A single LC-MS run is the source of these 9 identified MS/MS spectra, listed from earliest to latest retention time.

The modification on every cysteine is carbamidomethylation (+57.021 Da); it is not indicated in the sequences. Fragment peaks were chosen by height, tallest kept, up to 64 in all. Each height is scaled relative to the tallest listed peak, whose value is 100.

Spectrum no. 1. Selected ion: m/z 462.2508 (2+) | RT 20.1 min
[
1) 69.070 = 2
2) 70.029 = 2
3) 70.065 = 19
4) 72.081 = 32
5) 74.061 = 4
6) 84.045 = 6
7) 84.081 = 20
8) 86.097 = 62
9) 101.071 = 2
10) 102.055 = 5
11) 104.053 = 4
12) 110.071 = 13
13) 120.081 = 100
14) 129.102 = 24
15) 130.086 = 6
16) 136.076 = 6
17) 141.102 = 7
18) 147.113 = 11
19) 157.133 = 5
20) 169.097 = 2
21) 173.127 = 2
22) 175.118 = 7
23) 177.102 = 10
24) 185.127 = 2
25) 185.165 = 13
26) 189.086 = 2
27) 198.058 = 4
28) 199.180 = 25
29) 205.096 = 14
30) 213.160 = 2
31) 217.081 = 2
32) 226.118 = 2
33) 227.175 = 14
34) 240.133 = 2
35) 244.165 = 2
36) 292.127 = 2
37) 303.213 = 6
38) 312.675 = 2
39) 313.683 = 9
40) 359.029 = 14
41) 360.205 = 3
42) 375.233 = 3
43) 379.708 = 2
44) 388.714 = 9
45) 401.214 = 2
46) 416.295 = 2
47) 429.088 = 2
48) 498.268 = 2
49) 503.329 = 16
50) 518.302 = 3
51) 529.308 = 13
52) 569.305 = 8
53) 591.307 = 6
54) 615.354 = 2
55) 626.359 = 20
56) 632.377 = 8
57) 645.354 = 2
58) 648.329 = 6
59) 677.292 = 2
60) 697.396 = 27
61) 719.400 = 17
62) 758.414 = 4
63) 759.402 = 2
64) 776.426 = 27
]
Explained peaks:
* 147.113 = y_1
* 303.213 = y_2
* 416.295 = y_3
* 503.329 = y_4
* 632.377 = y_5
* 719.400 = y_6
* 360.205 = y_6^2+
* 776.426 = y_7
* 388.714 = y_7^2+
* 205.096 = b_2
* 292.127 = b_3
* 129.102 = y_1-H2O
* 130.086 = y_1-NH3
* 615.354 = y_5-NH3
* 758.414 = y_7-H2O
* 759.402 = y_7-NH3
* 379.708 = y_7-H2O^2+
* 177.102 = a_2
* 189.086 = int. SE-CO
* 217.081 = int. SE
* 84.045 = imm. E-H2O
* 84.081 = imm. K-NH3
* 86.097 = imm. L/I
* 102.055 = imm. E
* 120.081 = imm. F
Plausible peptides:
- FGSESIRK (99%)
Mods: none
Error: -0.2 ppm
Cleavages seen: 7 of 7
From protein: Uncharacterized protein (MEDL_22038, A0A8S3RGU2)

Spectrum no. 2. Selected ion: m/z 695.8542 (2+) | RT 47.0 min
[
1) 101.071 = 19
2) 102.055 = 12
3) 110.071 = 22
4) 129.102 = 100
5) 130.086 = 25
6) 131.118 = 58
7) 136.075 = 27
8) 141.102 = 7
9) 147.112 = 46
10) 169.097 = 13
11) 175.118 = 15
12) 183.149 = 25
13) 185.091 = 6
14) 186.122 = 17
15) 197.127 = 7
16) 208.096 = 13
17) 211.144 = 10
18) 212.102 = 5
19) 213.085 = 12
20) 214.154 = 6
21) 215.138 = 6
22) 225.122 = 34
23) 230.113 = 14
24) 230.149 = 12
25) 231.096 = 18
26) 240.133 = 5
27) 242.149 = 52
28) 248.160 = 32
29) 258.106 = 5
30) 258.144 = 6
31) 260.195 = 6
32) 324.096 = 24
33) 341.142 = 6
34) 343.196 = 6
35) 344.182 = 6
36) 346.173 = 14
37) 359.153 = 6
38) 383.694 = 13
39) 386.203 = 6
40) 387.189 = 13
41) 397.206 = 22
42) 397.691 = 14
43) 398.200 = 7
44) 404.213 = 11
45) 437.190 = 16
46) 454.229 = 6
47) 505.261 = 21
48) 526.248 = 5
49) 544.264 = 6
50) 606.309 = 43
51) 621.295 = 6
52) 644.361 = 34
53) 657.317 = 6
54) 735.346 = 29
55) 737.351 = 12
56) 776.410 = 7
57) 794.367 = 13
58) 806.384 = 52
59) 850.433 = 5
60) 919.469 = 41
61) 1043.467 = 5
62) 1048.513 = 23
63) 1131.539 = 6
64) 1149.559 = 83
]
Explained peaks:
* 147.112 = y_1
* 404.213 = y_3
* 505.261 = y_4
* 606.309 = y_5
* 735.346 = y_6
* 806.384 = y_7
* 919.469 = y_8
* 1048.513 = y_9
* 1149.559 = y_10
* 242.149 = b_2
* 343.196 = b_3
* 129.102 = y_1-H2O
* 130.086 = y_1-NH3
* 258.144 = y_2-H2O
* 386.203 = y_3-H2O
* 387.189 = y_3-NH3
* 1131.539 = y_10-H2O
* 225.122 = b_2-NH3
* 454.229 = b_4-H2O
* 214.154 = a_2
* 212.102 = int. QT-H2O
* 213.085 = int. TE-H2O
* 230.113 = int. QT
* 231.096 = int. TE
* 258.106 = int. QE
* 341.142 = int. QTE-H2O
* 344.182 = int. TEL
* 359.153 = int. QTE
* 101.071 = imm. Q
* 102.055 = imm. E
Plausible peptides:
- LQTELAETTQEK (99%)
Mods: none
Error: -3.5 ppm
Cleavages seen: 9 of 11
From protein: BICD (MEDL_60630, A0A8S3V3Q7)

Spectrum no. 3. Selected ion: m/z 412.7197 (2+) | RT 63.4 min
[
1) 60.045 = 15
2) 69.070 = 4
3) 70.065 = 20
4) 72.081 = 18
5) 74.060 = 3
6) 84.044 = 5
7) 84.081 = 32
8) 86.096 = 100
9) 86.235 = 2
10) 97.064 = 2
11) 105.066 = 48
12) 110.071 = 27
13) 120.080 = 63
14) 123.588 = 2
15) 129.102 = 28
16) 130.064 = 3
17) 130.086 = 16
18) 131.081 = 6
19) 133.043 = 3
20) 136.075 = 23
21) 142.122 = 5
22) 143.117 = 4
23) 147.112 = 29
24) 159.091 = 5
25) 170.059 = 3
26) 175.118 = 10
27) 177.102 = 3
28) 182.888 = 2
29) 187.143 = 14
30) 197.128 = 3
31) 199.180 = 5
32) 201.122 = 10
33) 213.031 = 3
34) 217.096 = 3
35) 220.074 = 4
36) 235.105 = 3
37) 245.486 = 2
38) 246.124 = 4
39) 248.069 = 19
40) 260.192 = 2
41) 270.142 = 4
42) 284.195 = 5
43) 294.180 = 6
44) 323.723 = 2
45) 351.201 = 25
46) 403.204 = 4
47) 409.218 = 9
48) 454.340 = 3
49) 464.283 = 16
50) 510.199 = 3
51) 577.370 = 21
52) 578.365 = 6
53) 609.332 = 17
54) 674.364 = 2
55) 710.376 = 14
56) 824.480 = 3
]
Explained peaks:
* 147.112 = y_1
* 294.180 = y_2
* 351.201 = y_3
* 464.283 = y_4
* 577.370 = y_5
* 248.069 = b_2
* 129.102 = y_1-H2O
* 130.086 = y_1-NH3
* 60.045 = a_1
* 220.074 = a_2
* 284.195 = int. LIG
* 84.081 = imm. K-NH3
* 86.096 = imm. L/I
* 120.080 = imm. F
* 133.043 = imm. C(cam)
Plausible peptides:
- SCLIGFK (98%)
Mods: only the fixed ones
Error: -1.7 ppm
Cleavages seen: 5 of 6
From protein: Sulfhydryl light chain (MEDL_3113, A0A8S3PY01)

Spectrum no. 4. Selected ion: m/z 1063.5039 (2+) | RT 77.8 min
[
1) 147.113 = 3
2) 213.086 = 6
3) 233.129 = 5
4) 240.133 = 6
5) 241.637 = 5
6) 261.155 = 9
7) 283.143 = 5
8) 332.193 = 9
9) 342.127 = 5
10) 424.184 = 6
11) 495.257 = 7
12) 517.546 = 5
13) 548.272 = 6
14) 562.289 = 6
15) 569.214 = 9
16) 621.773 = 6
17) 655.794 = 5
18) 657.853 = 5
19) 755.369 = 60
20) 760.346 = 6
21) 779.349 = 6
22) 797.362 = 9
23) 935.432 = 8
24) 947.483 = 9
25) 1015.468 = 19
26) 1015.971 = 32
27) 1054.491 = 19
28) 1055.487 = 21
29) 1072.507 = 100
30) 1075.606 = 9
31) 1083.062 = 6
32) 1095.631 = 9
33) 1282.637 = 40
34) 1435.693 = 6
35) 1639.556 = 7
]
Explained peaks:
* 147.113 = y_1
* 261.155 = y_2
* 332.193 = y_3
* 495.257 = y_4
* 755.369 = y_6
* 1072.507 = y_9
* 1282.637 = y_11
* 1054.491 = b_10
* 1055.487 = y_9-NH3
* 240.133 = b_2-H2O
* 213.086 = int. PD
* 342.127 = int. PDE
* 424.184 = int. YPY
Plausible peptides:
- EKPDEGTSPIPGYPYYANK (90%)
Mods: none
Error: -3.4 ppm
Cleavages seen: 7 of 18
From protein: TRIB1_2 (MEDL_35368, A0A8S3SZ87)

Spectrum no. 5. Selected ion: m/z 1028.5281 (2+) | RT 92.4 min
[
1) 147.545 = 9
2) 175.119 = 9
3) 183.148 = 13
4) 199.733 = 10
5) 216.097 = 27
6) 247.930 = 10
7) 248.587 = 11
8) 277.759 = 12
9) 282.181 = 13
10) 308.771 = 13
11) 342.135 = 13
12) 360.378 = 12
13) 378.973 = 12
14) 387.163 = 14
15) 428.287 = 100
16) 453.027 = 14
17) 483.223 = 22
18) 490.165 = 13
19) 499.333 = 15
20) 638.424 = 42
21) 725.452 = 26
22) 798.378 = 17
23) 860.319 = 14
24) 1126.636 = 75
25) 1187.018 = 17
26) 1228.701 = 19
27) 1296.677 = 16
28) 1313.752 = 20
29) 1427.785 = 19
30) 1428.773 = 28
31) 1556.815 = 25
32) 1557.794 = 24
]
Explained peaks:
* 428.287 = y_4
* 638.424 = y_6
* 725.452 = y_7
* 1126.636 = y_11
* 1427.785 = y_14
* 1556.815 = y_15
* 216.097 = b_2
* 387.163 = b_4
* 483.223 = b_5-NH3
* 282.181 = int. PLA
Plausible peptides:
- SQGNLEDSVVSSQSPLPLAK (90%)
Mods: none
Error: -3.3 ppm
Cleavages seen: 8 of 19
From protein: inositol-polyphosphate 5-phosphatase (MEDL_15374, A0A8S3QWF1)

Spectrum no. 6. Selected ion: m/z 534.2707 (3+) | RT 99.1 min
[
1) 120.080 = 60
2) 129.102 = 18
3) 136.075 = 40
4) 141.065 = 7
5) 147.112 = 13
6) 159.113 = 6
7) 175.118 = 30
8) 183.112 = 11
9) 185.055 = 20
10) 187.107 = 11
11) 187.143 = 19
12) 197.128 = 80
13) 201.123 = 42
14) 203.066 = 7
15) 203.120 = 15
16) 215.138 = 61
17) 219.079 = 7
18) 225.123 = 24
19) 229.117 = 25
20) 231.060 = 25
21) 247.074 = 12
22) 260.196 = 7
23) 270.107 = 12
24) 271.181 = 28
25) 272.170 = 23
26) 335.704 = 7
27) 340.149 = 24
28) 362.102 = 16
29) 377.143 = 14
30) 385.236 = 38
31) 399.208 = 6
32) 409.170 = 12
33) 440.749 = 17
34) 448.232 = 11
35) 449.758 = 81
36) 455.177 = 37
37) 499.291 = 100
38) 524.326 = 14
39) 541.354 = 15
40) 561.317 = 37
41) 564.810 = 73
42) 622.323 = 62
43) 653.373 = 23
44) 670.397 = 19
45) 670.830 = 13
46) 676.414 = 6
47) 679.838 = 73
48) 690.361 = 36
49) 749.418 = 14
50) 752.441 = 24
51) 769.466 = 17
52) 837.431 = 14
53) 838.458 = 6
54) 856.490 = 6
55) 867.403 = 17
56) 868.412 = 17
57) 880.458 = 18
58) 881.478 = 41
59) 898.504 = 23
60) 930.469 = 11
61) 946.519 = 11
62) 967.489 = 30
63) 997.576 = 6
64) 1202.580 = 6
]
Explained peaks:
* 175.118 = y_1
* 272.170 = y_2
* 541.354 = y_4
* 271.181 = y_4^2+
* 670.397 = y_5
* 335.704 = y_5^2+
* 769.466 = y_6
* 385.236 = y_6^2+
* 898.504 = y_7
* 449.758 = y_7^2+
* 997.576 = y_8
* 499.291 = y_8^2+
* 564.810 = y_9^2+
* 622.323 = y_10^2+
* 679.838 = y_11^2+
* 524.326 = y_4-NH3
* 653.373 = y_5-NH3
* 752.441 = y_6-NH3
* 881.478 = y_7-NH3
* 440.749 = y_7-H2O^2+
* 670.830 = y_11-H2O^2+
* 225.123 = b_2-H2O
* 340.149 = b_3-H2O
* 455.177 = b_4-H2O
* 215.138 = a_2
* 201.123 = int. LD-CO
* 219.079 = int. DM-CO
* 229.117 = int. LD
* 247.074 = int. DM
* 362.102 = int. DDM
Plausible peptides:
- ELDDMVEVELRPR (99%)
Mods: none
Error: -1.5 ppm
Cleavages seen: 10 of 12
Likely also present: DDFELCLR (2+), giving b_2 231.060, y_3 448.232, y_4 561.317, y_5 690.361, y_6 837.431

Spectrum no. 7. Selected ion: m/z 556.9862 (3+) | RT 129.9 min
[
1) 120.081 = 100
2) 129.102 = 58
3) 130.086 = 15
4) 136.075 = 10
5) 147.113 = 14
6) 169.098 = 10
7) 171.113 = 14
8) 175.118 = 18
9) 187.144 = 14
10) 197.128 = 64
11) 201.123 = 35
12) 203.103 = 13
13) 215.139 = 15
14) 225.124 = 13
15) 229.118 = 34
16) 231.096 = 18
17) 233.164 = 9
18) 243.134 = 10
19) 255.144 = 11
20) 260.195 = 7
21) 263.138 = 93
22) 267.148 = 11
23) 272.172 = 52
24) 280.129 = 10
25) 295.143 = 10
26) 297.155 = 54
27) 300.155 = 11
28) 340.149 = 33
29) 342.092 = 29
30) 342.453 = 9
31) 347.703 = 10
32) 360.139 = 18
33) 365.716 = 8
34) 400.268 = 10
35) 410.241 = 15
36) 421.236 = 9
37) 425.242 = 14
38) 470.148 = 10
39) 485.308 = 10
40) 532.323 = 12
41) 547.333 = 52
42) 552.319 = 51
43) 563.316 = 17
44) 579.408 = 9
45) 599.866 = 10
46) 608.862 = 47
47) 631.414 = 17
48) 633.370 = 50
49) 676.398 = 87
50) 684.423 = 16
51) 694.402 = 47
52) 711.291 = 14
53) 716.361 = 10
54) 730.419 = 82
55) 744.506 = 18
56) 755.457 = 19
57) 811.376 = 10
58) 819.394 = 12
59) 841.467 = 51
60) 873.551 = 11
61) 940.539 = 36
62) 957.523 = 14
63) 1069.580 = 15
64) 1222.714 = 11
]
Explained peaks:
* 147.113 = y_1
* 260.195 = y_2
* 631.414 = y_5
* 552.319 = y_9^2+
* 608.862 = y_10^2+
* 225.124 = b_2
* 340.149 = b_3
* 129.102 = y_1-H2O
* 130.086 = y_1-NH3
* 485.308 = y_4-H2O
* 197.128 = a_2
Plausible peptides:
- (-17.03)-QLDLLTEEIKDKIK (99%)
Mods: cyclisation to pyroglutamate on the N-terminus
Error: +1.3 ppm
Cleavages seen: 7 of 13
From protein: MFN2 (MEDL_27245, A0A8S3RX23)

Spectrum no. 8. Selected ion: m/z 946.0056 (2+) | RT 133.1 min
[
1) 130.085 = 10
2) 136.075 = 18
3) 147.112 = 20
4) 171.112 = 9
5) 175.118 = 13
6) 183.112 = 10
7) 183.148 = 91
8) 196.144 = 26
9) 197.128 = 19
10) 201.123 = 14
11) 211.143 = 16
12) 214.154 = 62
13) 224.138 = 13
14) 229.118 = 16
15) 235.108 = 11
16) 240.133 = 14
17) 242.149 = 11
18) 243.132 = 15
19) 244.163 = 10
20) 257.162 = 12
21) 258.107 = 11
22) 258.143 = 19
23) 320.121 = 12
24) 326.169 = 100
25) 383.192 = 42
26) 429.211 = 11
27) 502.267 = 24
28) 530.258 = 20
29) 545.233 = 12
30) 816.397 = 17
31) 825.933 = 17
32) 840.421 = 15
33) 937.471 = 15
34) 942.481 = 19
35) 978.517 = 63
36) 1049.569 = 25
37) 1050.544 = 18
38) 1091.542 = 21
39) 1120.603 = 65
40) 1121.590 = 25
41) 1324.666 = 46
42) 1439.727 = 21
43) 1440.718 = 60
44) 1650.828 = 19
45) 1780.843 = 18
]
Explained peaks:
* 147.112 = y_1
* 978.517 = y_8
* 1049.569 = y_9
* 1120.603 = y_10
* 1324.666 = y_12
* 1439.727 = y_13
* 242.149 = b_2
* 130.085 = y_1-NH3
* 257.162 = y_2-H2O
* 258.143 = y_2-NH3
* 224.138 = b_2-H2O
* 214.154 = a_2
* 937.471 = p-NH3^2+
* 320.121 = int. DGF
* 326.169 = int. PID
* 383.192 = int. PIDG
* 530.258 = int. PIDGF
Plausible peptides:
- QLPIDGFAATDFNLIQK (90%)
Mods: none
Error: +4.2 ppm
Cleavages seen: 7 of 16
From protein: CYP3A (MEDL_63095, A0A8S3V4T9)

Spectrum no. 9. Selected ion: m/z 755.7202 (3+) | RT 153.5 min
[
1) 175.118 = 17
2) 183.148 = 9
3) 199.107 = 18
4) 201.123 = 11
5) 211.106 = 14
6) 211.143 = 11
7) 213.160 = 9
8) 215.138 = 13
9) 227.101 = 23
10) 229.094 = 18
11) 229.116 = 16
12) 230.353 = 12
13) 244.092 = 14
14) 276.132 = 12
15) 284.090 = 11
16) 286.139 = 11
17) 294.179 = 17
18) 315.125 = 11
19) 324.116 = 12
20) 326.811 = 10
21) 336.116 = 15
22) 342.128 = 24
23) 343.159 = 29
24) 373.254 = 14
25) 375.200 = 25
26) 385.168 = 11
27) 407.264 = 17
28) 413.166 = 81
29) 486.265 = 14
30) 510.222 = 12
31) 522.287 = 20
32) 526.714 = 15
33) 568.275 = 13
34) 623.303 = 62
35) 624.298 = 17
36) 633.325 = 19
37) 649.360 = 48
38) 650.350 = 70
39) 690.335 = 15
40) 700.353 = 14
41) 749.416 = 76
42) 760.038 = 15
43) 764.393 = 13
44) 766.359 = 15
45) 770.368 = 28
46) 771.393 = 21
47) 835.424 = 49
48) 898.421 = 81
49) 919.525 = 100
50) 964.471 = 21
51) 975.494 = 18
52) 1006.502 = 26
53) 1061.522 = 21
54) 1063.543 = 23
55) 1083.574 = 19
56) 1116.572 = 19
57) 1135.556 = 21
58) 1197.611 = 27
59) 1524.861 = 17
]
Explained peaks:
* 294.179 = y_2
* 407.264 = y_3
* 522.287 = y_4
* 650.350 = y_5
* 749.416 = y_6
* 919.525 = y_8
* 1197.611 = y_10
* 342.128 = b_3
* 413.166 = b_4
* 510.222 = b_5
* 623.303 = b_6
* 770.368 = b_7
* 898.421 = b_8
* 633.325 = y_5-NH3
* 324.116 = b_3-H2O
* 385.168 = a_4
* 183.148 = int. PI-CO
* 199.107 = int. PE-CO
* 201.123 = int. DL-CO
* 211.143 = int. PI
* 213.160 = int. LV
* 227.101 = int. PE
* 229.116 = int. DL
* 244.092 = int. QD
* 276.132 = int. FQ
* 286.139 = int. VAD
* 336.116 = int. DYG
* 343.159 = int. VQD
* 375.200 = int. FQV
Plausible peptides:
- DPEAPIFQVADYGLVQDLFK (99%)
Mods: none
Error: +1.0 ppm
Cleavages seen: 13 of 19
From protein: Electron transfer flavoprotein subunit alpha (MEDL_4567, A0A8S3Q4T4)

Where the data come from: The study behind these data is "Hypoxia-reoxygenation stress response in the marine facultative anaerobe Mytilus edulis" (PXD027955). The sample material stems from Mytilus edulis. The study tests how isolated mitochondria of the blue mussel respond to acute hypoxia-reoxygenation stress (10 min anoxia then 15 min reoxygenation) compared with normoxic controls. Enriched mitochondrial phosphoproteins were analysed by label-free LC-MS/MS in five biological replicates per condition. Experimental condition: material: digestive gland mitochondria; extract: phosphoprotein enrichment; treatment: normoxic control. Proteins were digested with trypsin. The measurements were made on Q Exactive.